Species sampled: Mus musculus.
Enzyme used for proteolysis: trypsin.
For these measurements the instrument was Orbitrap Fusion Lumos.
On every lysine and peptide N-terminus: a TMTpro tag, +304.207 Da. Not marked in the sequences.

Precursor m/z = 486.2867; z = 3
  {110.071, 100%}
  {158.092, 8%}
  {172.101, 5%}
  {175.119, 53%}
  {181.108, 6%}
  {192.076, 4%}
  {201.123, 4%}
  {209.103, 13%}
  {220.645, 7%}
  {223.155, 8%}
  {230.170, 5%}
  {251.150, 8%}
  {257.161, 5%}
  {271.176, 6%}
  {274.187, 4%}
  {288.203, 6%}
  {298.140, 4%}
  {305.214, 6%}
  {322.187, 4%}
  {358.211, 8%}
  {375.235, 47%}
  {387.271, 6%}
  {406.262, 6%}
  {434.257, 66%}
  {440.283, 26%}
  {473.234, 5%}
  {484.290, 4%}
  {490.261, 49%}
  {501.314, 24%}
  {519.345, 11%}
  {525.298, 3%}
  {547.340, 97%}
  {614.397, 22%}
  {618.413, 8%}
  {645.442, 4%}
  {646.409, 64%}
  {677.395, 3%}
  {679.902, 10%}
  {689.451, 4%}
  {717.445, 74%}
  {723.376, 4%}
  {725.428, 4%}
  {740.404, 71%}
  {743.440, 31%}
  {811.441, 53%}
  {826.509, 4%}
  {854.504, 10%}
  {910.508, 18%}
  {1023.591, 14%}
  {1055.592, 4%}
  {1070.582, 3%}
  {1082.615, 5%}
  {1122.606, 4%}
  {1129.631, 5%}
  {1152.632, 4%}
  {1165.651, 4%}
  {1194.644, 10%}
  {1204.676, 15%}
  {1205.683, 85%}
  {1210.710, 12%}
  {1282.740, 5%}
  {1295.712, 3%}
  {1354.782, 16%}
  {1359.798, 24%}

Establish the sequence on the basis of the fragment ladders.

At charge 3+, a precursor m/z of 486.2867 gives a neutral mass of 1455.838 Da.

y series (read from the C-terminus; start 19.018, water plus a proton):
y1 175.119: +156.101 = R
y2 274.187: +99.068 = V
y3 375.235: +101.048 = T
y4 490.261: +115.026 = D
y6 740.404: +250.143 = a gap consistent with H + L/I
y7 811.441: +71.037 = A
y8 910.508: +99.067 = V
y9 1023.591: +113.083 = L/I
Delta (MH+ - last y): 433.25 = E with the terminal +304.21

Here is the b series, read from the N-terminus and starting from a proton (1.007):
b1 434.257: +433.250 = E with the terminal +304.21
b2 547.340: +113.083 = L/I
b3 646.409: +99.069 = V
b4 717.445: +71.036 = A
b5 854.504: +137.059 = H
b7 1082.615: +228.111 = a gap consistent with D + L/I, or E + V, or M + P
b9 1282.740: +200.125 = a gap consistent with L/I + S, or T + V
End of the b ladder to MH+ - H2O: 156.09 = R

Joining the ladders at b 854.504 and y 490.261: 113.09 = L/I

Sequence matched: ELVAHLDTVR (theoretical mass 1455.837 Da). The mass differences alone cannot distinguish L from I.

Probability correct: 99%
Assigned peaks: 175.119 [y1+]; 274.187 [y2+]; 375.235 [y3+]; 490.261 [y4+]; 740.404 [y6+]; 811.441 [y7+]; 910.508 [y8+]; 1023.591 [y9+]; 434.257 [b1+]; 547.340 [b2+]; 646.409 [b3+]; 717.445 [b4+]; 854.504 [b5+]; 1082.615 [b7+]; 1282.740 [b9+]; 158.092 [y1-NH3+]; 257.161 [y2-NH3+]; 358.211 [y3-NH3+]; 473.234 [y4-NH3+]; 723.376 [y6-NH3+]; 1165.651 [b8-H2O+]; 406.262 [a1+]; 519.345 [a2+]; 618.413 [a3+]; 689.451 [a4+]; 826.509 [a5+]; 181.108 [int(AH-CO)]; 201.123 [int(TV)]; 209.103 [int(AH)]; 223.155 [int(HL-CO)]; 251.150 [int(HL)]; 322.187 [int(AHL)]; 110.071 [imm. H]; 305.214 [whole tag]